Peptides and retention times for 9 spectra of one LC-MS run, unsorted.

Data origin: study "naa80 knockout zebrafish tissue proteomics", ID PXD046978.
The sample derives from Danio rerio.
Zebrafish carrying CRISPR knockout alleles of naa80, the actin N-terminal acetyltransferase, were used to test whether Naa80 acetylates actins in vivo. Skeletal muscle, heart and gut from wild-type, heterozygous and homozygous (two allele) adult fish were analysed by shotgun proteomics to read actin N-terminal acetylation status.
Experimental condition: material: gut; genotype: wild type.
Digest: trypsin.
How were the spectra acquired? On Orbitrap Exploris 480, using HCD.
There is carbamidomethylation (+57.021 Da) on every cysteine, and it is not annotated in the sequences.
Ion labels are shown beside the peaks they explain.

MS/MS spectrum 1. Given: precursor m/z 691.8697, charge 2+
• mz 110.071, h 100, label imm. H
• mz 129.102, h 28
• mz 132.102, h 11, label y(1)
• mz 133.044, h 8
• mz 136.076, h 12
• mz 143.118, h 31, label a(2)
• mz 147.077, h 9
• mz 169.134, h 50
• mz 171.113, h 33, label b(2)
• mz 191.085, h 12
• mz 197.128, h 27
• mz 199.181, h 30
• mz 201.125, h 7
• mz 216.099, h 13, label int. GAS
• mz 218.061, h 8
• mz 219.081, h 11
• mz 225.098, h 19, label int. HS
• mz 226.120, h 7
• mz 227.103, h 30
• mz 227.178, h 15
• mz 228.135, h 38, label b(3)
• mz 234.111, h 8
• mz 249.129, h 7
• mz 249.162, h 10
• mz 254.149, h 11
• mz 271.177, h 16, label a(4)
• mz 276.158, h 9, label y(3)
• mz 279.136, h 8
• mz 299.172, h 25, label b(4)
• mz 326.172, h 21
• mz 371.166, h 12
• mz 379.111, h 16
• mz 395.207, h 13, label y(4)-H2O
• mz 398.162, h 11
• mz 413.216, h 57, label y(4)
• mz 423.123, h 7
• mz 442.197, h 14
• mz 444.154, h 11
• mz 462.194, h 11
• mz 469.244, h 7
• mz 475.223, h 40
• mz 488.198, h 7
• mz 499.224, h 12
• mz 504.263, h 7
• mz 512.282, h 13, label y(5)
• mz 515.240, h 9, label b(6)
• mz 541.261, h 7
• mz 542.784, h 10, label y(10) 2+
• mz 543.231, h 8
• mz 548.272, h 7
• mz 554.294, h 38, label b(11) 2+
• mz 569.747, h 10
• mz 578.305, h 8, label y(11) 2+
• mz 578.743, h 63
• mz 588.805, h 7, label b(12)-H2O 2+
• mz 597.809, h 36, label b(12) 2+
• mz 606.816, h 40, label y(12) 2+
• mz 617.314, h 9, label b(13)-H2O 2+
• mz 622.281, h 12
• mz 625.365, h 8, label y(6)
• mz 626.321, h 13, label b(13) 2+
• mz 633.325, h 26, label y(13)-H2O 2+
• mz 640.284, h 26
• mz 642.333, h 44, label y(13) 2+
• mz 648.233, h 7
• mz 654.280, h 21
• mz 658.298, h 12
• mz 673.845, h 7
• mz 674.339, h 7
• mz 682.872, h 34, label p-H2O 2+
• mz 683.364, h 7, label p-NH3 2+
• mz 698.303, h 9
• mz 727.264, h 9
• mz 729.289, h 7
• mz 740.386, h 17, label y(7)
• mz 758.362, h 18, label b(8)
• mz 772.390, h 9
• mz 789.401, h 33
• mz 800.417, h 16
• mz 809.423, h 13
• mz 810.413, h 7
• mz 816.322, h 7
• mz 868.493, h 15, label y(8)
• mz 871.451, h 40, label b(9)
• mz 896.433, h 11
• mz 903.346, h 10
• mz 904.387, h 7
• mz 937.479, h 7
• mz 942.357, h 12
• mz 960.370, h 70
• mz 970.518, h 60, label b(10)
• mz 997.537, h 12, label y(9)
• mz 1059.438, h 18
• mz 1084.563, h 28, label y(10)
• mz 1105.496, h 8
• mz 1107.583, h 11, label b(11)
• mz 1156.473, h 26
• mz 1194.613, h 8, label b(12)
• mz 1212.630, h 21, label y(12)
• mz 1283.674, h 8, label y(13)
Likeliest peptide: VAGASEKDIVHSGL
Certainty: 99%
tR = 40.3 min

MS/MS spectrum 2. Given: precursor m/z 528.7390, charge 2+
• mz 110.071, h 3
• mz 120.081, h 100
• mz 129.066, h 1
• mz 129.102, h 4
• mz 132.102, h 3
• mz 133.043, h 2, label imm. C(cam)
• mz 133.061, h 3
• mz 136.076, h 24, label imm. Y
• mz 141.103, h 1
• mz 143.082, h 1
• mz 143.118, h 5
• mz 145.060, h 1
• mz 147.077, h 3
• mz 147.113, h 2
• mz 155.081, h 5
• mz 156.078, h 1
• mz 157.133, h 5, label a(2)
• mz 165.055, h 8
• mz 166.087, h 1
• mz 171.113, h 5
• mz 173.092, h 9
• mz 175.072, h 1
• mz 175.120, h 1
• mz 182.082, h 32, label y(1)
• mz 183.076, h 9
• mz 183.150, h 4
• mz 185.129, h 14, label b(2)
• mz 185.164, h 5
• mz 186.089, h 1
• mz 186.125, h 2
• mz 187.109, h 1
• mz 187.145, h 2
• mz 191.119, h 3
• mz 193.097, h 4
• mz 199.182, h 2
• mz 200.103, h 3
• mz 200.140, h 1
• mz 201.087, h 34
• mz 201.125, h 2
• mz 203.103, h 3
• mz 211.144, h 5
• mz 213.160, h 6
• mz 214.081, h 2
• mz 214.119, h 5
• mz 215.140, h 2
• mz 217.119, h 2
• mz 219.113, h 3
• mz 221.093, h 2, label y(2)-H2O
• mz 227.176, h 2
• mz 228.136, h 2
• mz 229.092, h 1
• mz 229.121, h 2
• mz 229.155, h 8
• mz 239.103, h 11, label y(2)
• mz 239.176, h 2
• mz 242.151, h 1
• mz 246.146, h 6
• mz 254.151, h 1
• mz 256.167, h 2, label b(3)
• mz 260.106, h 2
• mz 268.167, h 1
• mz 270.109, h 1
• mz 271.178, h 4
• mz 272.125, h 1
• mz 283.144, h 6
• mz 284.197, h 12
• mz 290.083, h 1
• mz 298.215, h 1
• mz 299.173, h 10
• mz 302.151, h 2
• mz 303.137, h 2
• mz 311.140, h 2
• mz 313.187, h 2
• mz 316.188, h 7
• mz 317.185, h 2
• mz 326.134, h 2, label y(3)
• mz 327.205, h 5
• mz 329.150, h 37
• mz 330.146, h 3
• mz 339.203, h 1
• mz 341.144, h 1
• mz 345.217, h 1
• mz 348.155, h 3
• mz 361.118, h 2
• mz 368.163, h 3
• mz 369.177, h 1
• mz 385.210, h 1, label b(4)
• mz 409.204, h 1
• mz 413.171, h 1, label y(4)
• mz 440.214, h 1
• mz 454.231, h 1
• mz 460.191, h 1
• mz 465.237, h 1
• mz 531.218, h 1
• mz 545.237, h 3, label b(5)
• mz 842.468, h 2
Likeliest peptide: LAAECVSSGY
Certainty: 99%
tR = 55.1 min

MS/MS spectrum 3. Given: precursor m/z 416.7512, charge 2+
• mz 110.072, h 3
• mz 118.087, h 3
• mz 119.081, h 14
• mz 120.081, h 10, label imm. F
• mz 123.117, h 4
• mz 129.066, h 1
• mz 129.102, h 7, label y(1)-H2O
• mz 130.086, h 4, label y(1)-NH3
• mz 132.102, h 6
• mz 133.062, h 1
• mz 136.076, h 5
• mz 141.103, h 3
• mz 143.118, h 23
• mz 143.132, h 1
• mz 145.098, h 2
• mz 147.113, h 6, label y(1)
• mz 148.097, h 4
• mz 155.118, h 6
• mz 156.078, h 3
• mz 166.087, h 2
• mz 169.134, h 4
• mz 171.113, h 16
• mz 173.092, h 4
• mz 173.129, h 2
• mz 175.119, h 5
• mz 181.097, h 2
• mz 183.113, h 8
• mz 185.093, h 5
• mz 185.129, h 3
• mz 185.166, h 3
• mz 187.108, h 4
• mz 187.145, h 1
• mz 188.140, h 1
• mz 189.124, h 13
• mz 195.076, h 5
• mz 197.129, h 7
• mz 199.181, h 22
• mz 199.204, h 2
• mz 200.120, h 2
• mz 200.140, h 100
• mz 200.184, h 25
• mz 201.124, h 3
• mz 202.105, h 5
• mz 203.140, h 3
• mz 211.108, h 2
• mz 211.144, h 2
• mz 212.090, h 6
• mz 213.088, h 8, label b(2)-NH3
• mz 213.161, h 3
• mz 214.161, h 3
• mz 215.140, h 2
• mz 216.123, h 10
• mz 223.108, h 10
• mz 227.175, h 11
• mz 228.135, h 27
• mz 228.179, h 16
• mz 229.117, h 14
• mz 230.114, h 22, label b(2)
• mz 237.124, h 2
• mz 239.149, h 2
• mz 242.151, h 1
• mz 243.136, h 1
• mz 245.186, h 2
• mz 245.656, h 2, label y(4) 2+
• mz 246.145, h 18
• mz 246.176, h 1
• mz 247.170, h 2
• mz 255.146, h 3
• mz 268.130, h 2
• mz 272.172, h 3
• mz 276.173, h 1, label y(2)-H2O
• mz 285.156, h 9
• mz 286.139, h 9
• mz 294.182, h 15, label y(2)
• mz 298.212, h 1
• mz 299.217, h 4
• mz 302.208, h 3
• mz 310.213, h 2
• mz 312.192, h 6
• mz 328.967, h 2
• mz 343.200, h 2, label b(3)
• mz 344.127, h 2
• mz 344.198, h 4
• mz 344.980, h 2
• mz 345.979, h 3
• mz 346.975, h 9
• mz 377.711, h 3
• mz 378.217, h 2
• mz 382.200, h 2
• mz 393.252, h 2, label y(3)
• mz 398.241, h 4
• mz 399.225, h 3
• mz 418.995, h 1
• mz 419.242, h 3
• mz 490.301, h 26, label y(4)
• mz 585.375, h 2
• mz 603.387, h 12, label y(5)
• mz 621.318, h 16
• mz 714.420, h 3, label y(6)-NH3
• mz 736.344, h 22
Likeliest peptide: TQIPVFK
Certainty: 98%
tR = 55.0 min

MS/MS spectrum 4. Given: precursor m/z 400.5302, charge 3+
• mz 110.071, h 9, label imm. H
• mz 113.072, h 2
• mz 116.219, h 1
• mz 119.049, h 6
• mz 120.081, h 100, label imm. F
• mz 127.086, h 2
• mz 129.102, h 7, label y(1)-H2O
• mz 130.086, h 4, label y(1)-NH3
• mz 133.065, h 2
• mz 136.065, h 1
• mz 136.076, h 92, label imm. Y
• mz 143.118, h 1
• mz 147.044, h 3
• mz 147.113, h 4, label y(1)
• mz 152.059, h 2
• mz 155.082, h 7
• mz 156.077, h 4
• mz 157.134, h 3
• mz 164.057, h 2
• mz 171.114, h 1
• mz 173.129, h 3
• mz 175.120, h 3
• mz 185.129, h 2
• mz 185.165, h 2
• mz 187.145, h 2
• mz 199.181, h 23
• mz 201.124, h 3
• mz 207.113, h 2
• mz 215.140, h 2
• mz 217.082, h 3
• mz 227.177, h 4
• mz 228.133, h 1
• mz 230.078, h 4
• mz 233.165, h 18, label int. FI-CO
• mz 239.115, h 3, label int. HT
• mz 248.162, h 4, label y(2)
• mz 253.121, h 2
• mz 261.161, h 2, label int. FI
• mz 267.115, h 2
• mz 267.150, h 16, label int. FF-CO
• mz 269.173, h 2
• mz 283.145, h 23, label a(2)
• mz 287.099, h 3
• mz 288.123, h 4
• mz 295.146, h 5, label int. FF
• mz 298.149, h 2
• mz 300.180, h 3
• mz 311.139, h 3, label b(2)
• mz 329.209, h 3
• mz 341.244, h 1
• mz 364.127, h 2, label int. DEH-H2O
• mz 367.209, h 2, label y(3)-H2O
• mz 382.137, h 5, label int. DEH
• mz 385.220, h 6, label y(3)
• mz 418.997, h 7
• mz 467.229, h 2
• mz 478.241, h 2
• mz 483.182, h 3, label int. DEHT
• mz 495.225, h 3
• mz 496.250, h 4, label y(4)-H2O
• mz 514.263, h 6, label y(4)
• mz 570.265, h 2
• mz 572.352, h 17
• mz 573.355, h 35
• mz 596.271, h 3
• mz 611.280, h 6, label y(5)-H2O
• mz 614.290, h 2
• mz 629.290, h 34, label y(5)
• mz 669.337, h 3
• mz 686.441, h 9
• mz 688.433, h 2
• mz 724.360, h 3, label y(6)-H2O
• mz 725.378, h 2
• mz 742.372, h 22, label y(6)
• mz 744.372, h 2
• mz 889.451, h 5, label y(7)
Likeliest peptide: YFFIDEHTK
Certainty: 99%
tR = 60.0 min

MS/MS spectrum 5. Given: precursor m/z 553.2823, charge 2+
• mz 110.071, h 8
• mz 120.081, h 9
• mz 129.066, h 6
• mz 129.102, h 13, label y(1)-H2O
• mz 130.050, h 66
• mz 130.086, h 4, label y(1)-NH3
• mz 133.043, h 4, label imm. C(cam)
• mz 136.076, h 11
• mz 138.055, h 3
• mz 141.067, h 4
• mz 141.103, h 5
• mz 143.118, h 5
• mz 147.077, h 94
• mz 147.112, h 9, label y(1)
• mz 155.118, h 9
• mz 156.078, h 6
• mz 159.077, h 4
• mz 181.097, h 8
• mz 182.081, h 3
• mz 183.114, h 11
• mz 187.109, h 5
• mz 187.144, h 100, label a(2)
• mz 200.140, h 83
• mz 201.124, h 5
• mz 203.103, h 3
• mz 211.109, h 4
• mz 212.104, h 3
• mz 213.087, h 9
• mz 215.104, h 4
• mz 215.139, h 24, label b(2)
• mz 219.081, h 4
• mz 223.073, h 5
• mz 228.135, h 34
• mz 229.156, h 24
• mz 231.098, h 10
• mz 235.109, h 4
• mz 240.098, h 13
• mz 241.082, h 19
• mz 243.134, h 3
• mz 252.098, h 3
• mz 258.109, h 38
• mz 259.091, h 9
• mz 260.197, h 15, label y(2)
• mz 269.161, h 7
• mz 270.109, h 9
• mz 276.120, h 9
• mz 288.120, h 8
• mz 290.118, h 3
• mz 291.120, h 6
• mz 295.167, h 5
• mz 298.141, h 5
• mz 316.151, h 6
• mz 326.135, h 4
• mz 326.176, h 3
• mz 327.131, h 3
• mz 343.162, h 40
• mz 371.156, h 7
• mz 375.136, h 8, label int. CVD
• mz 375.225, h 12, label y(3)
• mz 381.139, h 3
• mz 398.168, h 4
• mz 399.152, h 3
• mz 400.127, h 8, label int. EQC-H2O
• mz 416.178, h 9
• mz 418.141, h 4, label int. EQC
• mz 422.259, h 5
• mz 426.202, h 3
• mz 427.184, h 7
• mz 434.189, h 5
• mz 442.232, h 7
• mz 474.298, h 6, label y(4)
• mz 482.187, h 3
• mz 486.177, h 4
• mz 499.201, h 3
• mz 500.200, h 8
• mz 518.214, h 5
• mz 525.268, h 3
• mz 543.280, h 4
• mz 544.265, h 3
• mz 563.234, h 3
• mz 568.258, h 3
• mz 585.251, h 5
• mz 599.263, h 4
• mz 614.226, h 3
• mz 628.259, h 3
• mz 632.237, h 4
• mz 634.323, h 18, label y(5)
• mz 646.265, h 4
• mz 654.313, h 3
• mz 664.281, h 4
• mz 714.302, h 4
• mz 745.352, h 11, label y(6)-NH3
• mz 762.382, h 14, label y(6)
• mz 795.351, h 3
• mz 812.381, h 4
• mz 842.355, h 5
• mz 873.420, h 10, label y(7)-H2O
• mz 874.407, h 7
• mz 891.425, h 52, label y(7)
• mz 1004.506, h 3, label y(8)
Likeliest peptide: TLEQCVDLK
Certainty: 99%
tR = 45.7 min

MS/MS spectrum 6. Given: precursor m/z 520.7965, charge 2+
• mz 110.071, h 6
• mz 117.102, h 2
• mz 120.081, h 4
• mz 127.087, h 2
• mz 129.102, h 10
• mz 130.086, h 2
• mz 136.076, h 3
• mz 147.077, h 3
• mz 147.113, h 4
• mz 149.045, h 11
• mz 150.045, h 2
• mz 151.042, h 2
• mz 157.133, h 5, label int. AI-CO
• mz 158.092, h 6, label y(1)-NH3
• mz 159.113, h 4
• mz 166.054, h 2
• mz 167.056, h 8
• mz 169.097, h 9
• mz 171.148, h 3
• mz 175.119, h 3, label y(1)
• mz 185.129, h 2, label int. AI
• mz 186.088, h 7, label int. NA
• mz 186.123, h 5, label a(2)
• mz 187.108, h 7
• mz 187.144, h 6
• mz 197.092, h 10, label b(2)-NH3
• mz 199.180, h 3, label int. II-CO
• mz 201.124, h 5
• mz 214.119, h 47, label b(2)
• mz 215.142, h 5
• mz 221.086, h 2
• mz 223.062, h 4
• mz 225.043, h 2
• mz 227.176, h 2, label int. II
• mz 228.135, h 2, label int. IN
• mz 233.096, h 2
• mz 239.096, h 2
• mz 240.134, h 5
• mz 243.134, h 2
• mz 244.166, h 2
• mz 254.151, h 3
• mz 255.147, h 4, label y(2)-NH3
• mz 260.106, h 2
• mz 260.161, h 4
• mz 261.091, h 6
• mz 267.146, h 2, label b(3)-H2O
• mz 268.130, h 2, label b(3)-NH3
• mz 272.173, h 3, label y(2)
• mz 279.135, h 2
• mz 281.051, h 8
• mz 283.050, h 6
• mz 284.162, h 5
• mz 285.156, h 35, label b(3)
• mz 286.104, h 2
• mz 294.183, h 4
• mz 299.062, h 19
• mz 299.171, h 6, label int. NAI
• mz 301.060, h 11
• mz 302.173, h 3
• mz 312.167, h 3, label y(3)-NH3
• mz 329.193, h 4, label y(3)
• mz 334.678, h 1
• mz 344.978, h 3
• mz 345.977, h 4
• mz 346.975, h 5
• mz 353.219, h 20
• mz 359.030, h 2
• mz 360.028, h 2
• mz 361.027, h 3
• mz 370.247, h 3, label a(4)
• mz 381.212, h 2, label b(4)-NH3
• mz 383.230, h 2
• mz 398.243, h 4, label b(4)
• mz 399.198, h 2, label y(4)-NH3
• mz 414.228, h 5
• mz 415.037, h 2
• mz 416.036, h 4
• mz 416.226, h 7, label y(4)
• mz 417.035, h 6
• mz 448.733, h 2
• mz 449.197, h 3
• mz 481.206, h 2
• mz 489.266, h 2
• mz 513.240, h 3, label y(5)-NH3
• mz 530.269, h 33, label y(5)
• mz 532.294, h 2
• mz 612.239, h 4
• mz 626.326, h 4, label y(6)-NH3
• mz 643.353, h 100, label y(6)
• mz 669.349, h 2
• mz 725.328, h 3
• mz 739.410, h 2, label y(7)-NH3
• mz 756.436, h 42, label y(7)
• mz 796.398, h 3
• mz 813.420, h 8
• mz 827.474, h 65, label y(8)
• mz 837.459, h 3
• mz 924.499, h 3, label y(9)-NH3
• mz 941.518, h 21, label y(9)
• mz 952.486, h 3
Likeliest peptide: VNAIINSGPR
Certainty: 99%
tR = 35.6 min

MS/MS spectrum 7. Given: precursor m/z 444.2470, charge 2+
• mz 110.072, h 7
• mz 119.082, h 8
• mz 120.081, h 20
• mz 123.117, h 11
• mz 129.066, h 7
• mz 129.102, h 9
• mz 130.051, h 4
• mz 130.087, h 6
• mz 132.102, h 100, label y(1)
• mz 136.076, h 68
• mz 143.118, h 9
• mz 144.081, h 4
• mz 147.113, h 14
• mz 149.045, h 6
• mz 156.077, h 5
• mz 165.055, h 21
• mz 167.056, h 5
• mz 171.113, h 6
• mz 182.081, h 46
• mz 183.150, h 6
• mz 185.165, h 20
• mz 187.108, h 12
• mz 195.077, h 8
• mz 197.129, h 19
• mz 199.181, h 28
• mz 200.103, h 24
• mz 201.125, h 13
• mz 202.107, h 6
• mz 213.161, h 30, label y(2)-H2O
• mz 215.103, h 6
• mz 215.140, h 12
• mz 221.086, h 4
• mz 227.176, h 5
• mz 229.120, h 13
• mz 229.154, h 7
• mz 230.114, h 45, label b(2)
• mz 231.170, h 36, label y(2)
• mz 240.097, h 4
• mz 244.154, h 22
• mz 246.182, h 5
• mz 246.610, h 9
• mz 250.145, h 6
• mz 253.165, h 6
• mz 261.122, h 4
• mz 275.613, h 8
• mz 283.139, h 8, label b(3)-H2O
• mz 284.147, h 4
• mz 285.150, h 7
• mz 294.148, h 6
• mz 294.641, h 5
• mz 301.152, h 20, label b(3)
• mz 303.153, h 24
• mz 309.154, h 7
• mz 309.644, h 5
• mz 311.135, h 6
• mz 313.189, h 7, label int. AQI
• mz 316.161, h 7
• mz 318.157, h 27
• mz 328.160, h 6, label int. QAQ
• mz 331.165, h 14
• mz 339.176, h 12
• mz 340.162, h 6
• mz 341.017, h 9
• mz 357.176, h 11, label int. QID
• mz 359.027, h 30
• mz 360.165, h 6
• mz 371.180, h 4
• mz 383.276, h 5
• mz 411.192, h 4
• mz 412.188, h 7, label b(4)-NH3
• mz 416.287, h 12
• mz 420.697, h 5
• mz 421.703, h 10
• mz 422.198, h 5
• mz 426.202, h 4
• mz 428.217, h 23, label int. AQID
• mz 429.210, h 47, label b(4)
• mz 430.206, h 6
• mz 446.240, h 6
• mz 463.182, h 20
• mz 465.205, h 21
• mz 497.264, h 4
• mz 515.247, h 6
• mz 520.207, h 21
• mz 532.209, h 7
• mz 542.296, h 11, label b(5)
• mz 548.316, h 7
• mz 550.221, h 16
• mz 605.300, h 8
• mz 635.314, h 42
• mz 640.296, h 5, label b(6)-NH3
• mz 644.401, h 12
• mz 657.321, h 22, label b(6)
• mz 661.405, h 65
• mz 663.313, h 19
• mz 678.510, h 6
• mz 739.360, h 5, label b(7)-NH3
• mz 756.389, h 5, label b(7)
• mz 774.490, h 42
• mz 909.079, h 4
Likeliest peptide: TQAQIDVI
Certainty: 99%
tR = 81.5 min

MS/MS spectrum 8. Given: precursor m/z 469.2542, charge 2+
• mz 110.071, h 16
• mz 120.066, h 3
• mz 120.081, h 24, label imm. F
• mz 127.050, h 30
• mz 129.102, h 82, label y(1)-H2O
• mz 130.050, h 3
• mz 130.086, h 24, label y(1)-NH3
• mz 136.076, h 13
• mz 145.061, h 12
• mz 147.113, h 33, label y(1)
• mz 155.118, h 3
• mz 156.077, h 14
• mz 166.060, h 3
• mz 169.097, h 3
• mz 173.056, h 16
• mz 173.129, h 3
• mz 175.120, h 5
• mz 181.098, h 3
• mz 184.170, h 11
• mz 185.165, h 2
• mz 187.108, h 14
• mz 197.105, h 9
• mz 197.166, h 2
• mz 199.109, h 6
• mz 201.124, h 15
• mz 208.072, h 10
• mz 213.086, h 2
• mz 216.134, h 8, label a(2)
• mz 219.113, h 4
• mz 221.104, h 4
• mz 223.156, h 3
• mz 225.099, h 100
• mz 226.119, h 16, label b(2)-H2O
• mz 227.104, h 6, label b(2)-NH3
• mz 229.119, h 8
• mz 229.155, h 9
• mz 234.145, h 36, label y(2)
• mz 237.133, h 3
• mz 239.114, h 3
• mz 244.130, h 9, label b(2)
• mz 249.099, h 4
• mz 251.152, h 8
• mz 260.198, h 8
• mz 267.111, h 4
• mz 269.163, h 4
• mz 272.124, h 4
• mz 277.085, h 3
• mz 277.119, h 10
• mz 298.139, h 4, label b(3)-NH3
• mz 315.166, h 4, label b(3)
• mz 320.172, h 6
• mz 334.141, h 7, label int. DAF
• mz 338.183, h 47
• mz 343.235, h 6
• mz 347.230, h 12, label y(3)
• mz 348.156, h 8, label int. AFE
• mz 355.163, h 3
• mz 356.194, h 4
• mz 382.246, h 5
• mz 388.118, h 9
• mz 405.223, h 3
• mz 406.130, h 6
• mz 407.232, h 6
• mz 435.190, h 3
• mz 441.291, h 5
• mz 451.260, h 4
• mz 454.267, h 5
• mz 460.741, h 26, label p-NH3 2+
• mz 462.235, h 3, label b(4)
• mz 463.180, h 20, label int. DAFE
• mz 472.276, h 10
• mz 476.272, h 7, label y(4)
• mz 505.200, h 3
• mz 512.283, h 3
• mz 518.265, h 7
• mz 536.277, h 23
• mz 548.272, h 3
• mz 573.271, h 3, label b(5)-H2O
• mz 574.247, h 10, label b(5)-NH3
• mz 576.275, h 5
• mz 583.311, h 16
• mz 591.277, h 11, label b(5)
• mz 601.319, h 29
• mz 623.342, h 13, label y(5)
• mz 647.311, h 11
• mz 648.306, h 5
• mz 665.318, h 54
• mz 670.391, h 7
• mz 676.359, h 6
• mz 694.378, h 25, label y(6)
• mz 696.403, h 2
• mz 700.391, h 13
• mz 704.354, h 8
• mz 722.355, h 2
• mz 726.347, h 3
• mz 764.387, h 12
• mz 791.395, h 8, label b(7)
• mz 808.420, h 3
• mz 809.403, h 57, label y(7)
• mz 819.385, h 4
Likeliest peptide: KDAFEISK
Certainty: 99%
tR = 29.5 min

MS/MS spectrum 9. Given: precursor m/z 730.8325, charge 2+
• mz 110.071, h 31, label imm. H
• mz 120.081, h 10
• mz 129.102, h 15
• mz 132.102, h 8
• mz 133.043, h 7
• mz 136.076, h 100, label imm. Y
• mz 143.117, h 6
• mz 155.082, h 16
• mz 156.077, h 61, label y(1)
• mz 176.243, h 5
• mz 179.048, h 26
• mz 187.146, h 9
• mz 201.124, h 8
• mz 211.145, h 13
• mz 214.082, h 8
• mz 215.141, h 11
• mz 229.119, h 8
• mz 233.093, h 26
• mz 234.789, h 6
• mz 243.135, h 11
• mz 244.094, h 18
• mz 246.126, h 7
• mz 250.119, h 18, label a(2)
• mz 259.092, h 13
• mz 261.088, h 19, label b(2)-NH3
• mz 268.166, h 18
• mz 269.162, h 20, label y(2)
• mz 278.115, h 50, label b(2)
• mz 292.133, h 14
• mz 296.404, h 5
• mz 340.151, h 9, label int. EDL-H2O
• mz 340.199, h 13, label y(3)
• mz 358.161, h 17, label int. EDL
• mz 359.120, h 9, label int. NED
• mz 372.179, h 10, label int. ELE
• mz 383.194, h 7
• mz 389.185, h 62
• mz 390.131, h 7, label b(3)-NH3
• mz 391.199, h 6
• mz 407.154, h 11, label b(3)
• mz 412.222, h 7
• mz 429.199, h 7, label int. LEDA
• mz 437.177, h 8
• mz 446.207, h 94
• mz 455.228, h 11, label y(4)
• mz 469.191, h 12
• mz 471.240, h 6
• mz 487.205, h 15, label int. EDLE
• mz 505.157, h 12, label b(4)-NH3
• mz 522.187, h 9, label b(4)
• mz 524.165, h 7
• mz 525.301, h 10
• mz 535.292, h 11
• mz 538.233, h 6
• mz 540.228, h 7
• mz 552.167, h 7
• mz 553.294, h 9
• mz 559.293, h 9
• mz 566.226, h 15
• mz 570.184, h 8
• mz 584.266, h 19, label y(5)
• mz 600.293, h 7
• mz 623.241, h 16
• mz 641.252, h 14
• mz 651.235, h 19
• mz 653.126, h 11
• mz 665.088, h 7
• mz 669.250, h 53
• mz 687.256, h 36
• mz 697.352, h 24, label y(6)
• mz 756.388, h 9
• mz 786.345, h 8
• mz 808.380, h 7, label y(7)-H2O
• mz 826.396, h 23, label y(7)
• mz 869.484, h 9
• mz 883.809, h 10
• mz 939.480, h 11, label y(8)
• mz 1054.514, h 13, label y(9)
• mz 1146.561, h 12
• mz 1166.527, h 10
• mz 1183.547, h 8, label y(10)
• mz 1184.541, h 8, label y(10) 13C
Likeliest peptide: YNEDLELEDAIH
Certainty: 99%
tR = 88.9 min